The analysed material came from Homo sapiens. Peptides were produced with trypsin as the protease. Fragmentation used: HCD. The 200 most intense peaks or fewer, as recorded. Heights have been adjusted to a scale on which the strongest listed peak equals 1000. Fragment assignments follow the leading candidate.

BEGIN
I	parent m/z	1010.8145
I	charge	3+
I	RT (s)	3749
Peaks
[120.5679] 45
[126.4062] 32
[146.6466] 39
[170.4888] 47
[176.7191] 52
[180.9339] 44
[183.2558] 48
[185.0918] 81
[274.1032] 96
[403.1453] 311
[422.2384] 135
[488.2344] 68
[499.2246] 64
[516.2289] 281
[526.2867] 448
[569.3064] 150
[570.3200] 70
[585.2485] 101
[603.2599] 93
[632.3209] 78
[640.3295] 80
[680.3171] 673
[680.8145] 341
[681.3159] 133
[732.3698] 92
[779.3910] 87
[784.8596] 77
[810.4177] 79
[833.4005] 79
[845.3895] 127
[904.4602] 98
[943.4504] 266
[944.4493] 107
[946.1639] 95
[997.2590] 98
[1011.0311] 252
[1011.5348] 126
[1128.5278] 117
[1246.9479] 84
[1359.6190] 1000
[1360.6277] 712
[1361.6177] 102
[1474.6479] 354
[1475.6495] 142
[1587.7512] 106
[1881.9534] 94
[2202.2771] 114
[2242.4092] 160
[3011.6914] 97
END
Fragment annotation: 422.2384: y4, 569.3064: y5 +F, 732.3698: y6 +Y, 904.4602: y8 +AT, 1359.6190: y12, 680.3171: y12²⁺, 1474.6479: y13 +D, 274.1032: b3 +SGE, 403.1453: b4 +E, 516.2289: b5 +I, 603.2599: b6 +S, 845.3895: b8 +IE, 585.2485: b6-H2O, 488.2344: a5, 185.0918: internal-PS, 526.2867: internal-PSLLD, 680.8145: y12²⁺ isotope, 681.3159: y12²⁺ 2nd isotope, 1360.6277: y12 isotope, 1475.6495: y13 isotope
Top candidate: SGEEISIEVSNPSLLDPDQDATYFGAFK selected as M+1 [90%]
PTMs: none
Monoisotopic mass: 3028.4189 Da
Bonds covered: 11 of 27
Order not fixed by the main ion series: S1-E3, I7-E8, V9-L15, P17-D20, A21-T22, G25-K28